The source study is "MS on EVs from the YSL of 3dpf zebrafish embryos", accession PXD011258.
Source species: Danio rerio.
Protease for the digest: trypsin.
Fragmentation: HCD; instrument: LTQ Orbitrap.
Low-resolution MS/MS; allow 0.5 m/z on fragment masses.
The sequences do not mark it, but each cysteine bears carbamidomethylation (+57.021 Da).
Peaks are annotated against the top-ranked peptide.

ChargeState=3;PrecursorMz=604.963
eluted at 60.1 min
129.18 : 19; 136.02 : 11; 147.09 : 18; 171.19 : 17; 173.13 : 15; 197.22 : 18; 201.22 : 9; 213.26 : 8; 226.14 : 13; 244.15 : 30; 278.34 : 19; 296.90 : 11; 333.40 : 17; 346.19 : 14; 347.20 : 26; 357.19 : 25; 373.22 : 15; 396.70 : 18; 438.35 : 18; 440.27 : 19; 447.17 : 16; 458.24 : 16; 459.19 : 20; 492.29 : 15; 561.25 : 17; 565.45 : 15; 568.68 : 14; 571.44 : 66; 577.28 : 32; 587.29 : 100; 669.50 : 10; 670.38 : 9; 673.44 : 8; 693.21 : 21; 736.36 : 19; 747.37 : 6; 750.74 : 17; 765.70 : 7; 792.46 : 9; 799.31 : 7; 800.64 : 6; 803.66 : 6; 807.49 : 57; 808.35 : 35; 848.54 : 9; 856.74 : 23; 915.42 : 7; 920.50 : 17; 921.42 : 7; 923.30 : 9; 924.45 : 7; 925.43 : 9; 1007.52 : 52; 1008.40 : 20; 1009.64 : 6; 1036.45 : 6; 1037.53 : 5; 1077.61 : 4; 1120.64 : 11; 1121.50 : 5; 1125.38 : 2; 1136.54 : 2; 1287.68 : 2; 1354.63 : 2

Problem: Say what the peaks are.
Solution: [(147.09, "y1 +K"), (736.36, "y6"), (807.49, "y7 +A"), (920.50, "y8 +I"), (1007.52, "y9 +S"), (1120.64, "y10 +L"), (561.25, "y10^2"), (750.74, "y13^2 +NQH"), (856.74, "y15^2 +PD"), (571.44, "y15^3"), (693.21, "b6"), (347.20, "b6^2"), (447.17, "b8^2 +LS"), (1077.61, "b10 +IA"), (129.18, "y1-18"), (438.35, "b8-18^2"), (171.19, "a2"), (808.35, "y7+i"), (921.42, "y8+i"), (1008.40, "y9+i"), (1121.50, "y10+i")]

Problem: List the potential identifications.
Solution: TPDNQHLSIACNIAMK (confidence 99%)

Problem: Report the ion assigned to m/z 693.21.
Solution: It is b6 at m/z 693.21: the first 6 residues (TPDNQH), charge 1+.

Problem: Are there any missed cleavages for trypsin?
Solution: None present.

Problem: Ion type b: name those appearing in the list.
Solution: b6, b8 and b10.